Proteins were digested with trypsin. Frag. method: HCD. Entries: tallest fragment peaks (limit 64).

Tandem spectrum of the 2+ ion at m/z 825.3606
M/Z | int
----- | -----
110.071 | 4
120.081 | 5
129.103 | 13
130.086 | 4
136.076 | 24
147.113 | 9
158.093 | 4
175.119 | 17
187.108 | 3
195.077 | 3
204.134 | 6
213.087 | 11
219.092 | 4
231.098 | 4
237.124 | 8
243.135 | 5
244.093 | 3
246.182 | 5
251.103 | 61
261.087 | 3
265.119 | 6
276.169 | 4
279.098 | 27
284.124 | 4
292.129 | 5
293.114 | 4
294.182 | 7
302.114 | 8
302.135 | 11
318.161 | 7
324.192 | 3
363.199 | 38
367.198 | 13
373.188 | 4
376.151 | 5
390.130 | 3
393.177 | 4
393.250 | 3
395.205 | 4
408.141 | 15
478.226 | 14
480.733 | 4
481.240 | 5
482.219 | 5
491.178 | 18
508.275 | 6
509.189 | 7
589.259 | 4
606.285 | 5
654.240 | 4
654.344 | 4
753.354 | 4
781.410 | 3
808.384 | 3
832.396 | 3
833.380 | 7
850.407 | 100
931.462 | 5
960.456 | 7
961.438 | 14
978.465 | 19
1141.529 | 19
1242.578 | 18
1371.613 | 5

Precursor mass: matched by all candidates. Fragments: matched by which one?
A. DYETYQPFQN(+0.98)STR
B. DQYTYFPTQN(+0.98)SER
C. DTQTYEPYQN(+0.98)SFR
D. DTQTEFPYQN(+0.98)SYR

A
Matched b and y ions by option: 14 for A, 2 for B, 1 for C and 1 for D.

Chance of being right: 0.99
Assigned peaks: 175.119: y1+ | 276.169: y2+ | 363.199: y3+ | 478.226: y4+ | 606.285: y5+ | 753.354: y6+ | 850.407: y7+ | 978.465: y8+ | 1141.529: y9+ | 1242.578: y10+ | 1371.613: y11+ | 279.098: b2+ | 408.141: b3+ | 509.189: b4+ | 158.093: y1-NH3+ | 589.259: y5-NH3+ | 832.396: y7-H2O+ | 833.380: y7-NH3+ | 960.456: y8-H2O+ | 961.438: y8-NH3+ | 480.733: y8-H2O++ | 261.087: b2-H2O+ | 390.130: b3-H2O+ | 491.178: b4-H2O+ | 654.240: b5-H2O+ | 251.103: a2+ | 213.087: int. ET-H2O | 231.098: int. ET | 237.124: int. TY-CO | 244.093: int. QN(+0.98) | 265.119: int. TY | 292.129: int. YQ | 293.114: int. YE | 373.188: int. QPF | 393.177: int. TYQ | 120.081: imm. F | 136.076: imm. Y